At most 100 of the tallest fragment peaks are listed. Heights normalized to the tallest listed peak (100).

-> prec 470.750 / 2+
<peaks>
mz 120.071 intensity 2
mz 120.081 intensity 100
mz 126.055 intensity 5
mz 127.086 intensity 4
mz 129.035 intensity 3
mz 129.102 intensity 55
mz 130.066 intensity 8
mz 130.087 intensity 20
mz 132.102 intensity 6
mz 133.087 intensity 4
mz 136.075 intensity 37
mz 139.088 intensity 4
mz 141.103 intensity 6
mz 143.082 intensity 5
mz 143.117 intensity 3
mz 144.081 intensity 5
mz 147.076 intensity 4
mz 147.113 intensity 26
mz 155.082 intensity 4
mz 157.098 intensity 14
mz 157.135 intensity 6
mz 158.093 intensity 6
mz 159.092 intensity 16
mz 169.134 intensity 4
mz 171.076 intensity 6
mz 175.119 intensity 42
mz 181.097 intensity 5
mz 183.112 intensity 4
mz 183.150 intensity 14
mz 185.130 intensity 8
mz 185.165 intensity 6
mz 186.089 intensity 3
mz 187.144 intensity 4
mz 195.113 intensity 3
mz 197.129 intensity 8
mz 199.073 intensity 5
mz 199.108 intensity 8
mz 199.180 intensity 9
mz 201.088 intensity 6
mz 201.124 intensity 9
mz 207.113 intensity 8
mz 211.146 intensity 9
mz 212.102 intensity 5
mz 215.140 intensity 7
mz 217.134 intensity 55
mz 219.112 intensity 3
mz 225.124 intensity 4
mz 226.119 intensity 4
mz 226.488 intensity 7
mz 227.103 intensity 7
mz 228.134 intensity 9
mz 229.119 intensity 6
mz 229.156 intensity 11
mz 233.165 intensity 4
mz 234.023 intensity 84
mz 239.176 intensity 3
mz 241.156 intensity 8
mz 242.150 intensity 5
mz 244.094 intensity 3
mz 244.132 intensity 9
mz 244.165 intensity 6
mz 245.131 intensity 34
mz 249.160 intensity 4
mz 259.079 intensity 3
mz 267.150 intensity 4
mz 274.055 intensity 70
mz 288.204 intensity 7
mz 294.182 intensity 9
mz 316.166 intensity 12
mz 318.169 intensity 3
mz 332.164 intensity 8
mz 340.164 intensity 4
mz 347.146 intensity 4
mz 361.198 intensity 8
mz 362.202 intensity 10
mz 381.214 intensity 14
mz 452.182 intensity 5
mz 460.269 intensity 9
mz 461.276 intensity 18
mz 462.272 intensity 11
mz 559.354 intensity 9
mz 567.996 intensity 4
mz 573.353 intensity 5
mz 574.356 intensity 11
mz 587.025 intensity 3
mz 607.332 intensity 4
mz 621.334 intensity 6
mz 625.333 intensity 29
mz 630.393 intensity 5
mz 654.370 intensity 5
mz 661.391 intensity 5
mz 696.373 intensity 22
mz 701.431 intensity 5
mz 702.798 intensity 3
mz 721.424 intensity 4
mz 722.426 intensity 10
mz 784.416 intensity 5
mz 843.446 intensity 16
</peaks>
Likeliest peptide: PFAPFSFK (confident)
Formula: C49H65N9O10; Calculated monoisotopic mass: 939.4854 Da; Matched intensity: 36%; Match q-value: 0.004; Observed mass: 939.485 Da; Termini: one end was not made by the enzyme
Peak identities: [(120.081, "imm(F)"), (129.102, "y1-H2O"), (130.087, "y1-NH3"), (147.113, "y1"), (217.134, "a2"), (245.131, "b2"), (294.182, "y2"), (316.166, "b3"), (332.164, "int. PFS"), (381.214, "y3"), (607.332, "y5-H2O"), (625.333, "y5"), (696.373, "y6"), (843.446, "y7")]

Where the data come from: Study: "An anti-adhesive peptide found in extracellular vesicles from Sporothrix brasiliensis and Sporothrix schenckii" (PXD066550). Species of origin: Sporothrix sp. Enzyme: trypsin. Instrument and fragmentation method: Orbitrap Exploris 480, HCD.